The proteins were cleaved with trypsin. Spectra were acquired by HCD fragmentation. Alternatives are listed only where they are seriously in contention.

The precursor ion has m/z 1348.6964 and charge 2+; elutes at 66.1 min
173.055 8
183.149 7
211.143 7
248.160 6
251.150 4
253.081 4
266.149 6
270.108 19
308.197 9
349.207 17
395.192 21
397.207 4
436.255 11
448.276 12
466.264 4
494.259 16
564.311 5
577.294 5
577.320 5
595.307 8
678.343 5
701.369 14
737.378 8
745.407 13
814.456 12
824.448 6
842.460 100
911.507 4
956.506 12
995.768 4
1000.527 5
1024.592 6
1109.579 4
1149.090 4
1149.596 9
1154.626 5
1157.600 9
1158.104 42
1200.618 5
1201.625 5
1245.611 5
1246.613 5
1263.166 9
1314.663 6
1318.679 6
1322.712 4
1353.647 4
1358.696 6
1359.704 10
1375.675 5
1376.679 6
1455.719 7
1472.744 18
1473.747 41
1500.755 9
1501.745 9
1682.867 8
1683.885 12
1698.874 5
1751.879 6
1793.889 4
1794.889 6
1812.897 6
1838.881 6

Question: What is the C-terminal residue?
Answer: Lysine, i.e. K.

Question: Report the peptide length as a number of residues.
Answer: It has 23 residues.

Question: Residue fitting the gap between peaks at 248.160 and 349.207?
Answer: The interval measures 101.047 and matches threonine (T), residue mass 101.048.

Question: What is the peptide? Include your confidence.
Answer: [Carbamyl]-EPLPPIQQHIWNMLNPPAEVTTK
Posterior probability: 0.99
Could also be: -

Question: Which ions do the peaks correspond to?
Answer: 173.055 (b1); 248.160 (y2); 266.149 (internal PPA); 270.108 (b2); 308.197 (internal PLP); 349.207 (y3); 395.192 (internal PPAE); 397.207 (internal PAEV); 436.255 (internal PPIQ); 448.276 (y4); 494.259 (internal PPAEV); 564.311 (internal PPIQQ); 577.294 (b5); 577.320 (y5); 595.307 (internal PPAEVT); 701.369 (internal PPIQQH); 745.407 (y7); 824.448 (y8-H2O); 842.460 (y8); 956.506 (y9); 1149.090 (y20-NH3^2); 1149.596 (y20-NH3^2 M+1); 1157.600 (y20^2); 1200.618 (y11); 1201.625 (y11 M+1); 1314.663 (y12); 1500.755 (y13)